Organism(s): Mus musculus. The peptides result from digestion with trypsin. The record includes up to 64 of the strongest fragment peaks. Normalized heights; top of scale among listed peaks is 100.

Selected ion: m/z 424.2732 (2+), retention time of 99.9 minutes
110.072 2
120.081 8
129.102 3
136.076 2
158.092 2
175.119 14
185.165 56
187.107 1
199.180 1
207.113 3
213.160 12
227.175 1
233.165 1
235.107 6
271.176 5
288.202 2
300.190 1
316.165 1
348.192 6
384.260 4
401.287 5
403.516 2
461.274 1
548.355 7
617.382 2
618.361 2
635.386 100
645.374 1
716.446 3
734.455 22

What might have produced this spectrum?
IVSFLLR
Est. probability: 99%

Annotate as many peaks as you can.
120.081 [imm(F)], 158.092 [y1-NH3], 175.119 [y1], 185.165 [a2], 187.107 [int(VS)], 199.180 [int(LL-CO)], 207.113 [int(SF-CO)], 213.160 [b2], 227.175 [int(LL)], 235.107 [int(SF)], 271.176 [y2-NH3], 288.202 [y2], 300.190 [b3], 348.192 [int(SFL)], 384.260 [y3-NH3], 401.287 [y3], 461.274 [int(SFLL)], 548.355 [y4], 617.382 [y5-H2O], 618.361 [y5-NH3], 635.386 [y5], 716.446 [y6-H2O], 734.455 [y6]

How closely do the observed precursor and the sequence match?
The deviation from the calculated m/z of 424.2736 is -1.0 ppm.

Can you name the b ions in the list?
b2 and b3.